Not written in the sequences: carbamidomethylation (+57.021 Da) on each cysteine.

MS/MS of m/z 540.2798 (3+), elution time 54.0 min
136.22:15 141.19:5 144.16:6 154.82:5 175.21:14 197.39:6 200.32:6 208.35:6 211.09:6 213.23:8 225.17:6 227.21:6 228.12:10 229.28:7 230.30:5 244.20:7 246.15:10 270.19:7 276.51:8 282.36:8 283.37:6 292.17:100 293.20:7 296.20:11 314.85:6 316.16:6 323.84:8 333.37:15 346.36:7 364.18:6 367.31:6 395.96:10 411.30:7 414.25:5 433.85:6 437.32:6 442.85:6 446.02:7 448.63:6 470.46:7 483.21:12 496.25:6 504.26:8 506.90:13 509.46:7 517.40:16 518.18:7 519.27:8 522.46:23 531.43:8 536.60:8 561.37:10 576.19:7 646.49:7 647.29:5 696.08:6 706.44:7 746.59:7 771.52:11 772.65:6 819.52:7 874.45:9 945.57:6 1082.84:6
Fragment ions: 175.21 y1+, 333.37 y3+, 414.25 b3+, 517.40 y5+, 561.37 b4+, 646.49 y6+, 874.45 b7+, 945.57 y9+
Suggested sequence: RQEM[Oxidation]IEAVEALGTR
Probability correct: 0.99
Modified residues: oxidation on M4
Calculated mass: 1617.8145 Da
Precursor mass error: +1.9 ppm
Share of listed intensity explained: 14%
Backbone bonds with an ion: 8 of 13
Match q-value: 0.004
Protein match: PASTA domain-containing protein (DR_0350, Q9RXG3)
Location: 126-139
Taxon: Deinococcus radiodurans
Observed mass: 1617.818 Da
Order taken from the database: R1-E3, E6-A7, A10-L11, G12-T13

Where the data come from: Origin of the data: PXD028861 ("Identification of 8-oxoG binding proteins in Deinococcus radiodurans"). The sample originates from Deinococcus radiodurans R1 = ATCC 13939 = DSM 20539. Sample details: strain: R1 (ATCC 13939); material: whole-cell lysate; genotype: wild type; treatment: 8-oxoG-modified RNA bait; medium: TGY; time: harvested at OD600 0.8; extract: RNA affinity pull-down eluate. Protein digestion was performed with trypsin. Spectra were acquired by HCD fragmentation. Fragment m/z values are accurate only to about 0.5.